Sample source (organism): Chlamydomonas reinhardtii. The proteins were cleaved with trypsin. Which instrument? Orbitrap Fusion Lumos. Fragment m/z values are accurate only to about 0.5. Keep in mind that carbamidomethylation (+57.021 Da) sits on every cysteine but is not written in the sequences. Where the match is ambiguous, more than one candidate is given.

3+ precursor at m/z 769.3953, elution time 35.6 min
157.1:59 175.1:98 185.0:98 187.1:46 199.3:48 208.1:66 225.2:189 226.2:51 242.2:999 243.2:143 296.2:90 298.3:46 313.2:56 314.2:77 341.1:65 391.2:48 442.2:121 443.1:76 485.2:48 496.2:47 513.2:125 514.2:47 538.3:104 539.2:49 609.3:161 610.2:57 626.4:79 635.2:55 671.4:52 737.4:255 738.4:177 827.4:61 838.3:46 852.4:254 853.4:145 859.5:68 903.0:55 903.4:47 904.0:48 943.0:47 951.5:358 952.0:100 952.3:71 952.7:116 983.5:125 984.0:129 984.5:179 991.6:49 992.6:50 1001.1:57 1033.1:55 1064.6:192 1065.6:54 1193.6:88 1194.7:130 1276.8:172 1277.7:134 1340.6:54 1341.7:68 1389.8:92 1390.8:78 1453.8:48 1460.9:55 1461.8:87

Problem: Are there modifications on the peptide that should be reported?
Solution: Yes. What should be reported: oxidation on M10.

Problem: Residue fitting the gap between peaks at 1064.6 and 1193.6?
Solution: A gap of 129.0 fits glutamate (E), residue mass 129.0.

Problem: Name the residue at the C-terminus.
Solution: Arginine, R.

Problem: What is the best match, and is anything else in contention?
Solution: LQVPSEQALM(ox)ELVDKAFSER
Probability: 0.99
Close rivals: none

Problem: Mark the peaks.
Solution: 157.1 y1-H2O, 175.1 y1, 225.2 b2-NH3, 242.2 b2, 313.2 a3, 341.1 b3, 391.2 y3, 538.3 y4, 539.2 y4+i, 609.3 y5, 610.2 y5+i, 626.4 a6, 737.4 y6, 852.4 y7, 951.5 y8, 984.0 y17^2, 1033.1 y18^2, 1064.6 y9, 1065.6 y9+i, 1193.6 y10, 1340.6 y11, 1453.8 y12

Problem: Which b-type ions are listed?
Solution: b2 and b3.

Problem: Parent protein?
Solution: rRNA adenine N(6)-methyltransferase (CHLRE_06g309300v5, A0A2K3DRK7), residues 387 to 406.

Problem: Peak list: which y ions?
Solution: y1, y3, y4, y5, y6, y7, y8, y9, y10, y11, y12, y17 and y18.

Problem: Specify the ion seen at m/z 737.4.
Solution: m/z 737.4 is labelled y6, which refers to the last 6 residues (KAFSER), charge 1+.